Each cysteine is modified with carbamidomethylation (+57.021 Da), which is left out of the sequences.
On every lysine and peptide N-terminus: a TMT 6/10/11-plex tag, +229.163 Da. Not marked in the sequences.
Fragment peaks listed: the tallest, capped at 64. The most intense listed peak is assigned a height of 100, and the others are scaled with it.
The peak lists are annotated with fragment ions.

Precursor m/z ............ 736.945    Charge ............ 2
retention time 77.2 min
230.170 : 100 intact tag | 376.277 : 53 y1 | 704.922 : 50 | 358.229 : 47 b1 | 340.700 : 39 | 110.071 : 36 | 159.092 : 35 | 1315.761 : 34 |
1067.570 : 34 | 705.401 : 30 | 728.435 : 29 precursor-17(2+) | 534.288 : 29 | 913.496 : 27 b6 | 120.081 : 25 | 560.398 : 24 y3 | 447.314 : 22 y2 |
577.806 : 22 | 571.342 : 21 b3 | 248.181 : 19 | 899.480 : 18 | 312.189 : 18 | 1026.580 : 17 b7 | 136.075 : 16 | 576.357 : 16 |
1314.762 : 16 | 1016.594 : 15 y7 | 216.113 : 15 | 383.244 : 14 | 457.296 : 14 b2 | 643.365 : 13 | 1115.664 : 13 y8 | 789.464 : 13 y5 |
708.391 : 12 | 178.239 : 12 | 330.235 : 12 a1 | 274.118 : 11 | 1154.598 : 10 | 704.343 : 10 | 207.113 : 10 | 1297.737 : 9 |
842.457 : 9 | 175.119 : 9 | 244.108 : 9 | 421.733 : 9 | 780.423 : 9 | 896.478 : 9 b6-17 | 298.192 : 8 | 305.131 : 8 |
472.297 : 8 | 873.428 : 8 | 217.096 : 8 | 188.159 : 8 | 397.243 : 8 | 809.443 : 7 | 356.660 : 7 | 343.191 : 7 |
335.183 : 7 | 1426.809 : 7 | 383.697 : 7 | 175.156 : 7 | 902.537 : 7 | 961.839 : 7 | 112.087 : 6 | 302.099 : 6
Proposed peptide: QVNLNDLAK [confident]
Molecular formula: C59[13C]8H115N15[15N]2O19; Calculated monoisotopic mass: 1471.8764 Da; Explained intensity: 36%; Bonds covered: 7 of 8; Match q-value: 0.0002; Order taken from the database: N5-D6

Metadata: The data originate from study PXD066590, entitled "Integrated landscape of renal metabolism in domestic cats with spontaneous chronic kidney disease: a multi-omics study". This one is from Felis catus. The sample: material: kidney medulla. The digest was prepared with trypsin. Instrument = Orbitrap Fusion Lumos.